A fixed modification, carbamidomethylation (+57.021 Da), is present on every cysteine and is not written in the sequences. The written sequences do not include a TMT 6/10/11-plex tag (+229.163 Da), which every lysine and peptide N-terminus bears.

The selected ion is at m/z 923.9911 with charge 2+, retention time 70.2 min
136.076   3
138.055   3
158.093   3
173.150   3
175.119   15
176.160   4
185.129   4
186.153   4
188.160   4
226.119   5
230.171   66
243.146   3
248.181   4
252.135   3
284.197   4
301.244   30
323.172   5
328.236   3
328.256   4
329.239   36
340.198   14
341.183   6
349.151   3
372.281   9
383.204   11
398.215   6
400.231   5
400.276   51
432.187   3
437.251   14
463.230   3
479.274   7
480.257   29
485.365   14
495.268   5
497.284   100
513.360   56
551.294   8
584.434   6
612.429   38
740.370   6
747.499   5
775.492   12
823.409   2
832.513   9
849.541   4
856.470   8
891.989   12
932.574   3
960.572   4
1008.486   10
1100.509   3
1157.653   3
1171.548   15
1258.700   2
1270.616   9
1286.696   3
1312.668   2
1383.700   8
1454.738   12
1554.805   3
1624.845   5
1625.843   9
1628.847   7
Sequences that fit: {"VALVYGQM(+15.99)NEPPGAR": "99%"}
Modifications: oxidation on M8
Molecular formula: C78[13C]4H132N21[15N]O24S
Calculated monoisotopic mass: 1845.9610 Da
Precursor error: +3.6 ppm
Matched intensity: 81%
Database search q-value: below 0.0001
Protein: ATP synthase F(1) complex catalytic subunit beta, mitochondrial (Atp5f1b, P56480)
Residues: 265-279
Organism: Mus musculus
Precursor neutral mass: 1845.968 Da
Residues whose order the peaks leave open: N9-E10, P12-A14
Peaks accounted for:
- y5, 497.284
- intact tag, 230.171
- b3, 513.360
- b2, 400.276
- b4, 612.429
- b1, 329.239
- a1, 301.244
- y5-NH3, 480.257
- y11-CH4SO, 1171.548
- y1, 175.119
- a3, 485.365
- y14-CH4SO, 1454.738
- b5, 775.492
- parent-CH4SO 2+, 891.989
- y4-NH3, 383.204
- y10-CH4SO, 1008.486
- y12-CH4SO, 1270.616
- b6, 832.513
- a2, 372.281
- y13-CH4SO, 1383.700
- a4, 584.434
- y7, 740.370
- PPGA internal, 323.172
- y4, 400.231
- a5, 747.499
- PGA internal, 226.119
- AL internal, 185.129
- ALV internal, 284.197
- b7, 960.572
- PPG internal, 252.135
- y1-NH3, 158.093
- b10-CH4SO, 1286.696
- a7, 932.574
- b9-CH4SO, 1157.653
- YGQ internal, 349.151
- Y immonium, 136.076
- y8-CH4SO, 823.409

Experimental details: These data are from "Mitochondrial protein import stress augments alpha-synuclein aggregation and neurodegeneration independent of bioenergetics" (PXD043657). Sample source (organism): Mus musculus. Experimental condition: material: spinal cord, Triton X-100 insoluble fraction; extract: 0.5% Triton X-100 insoluble fraction. Enzyme: trypsin. Tandem mass spectra were obtained on Orbitrap Fusion Lumos.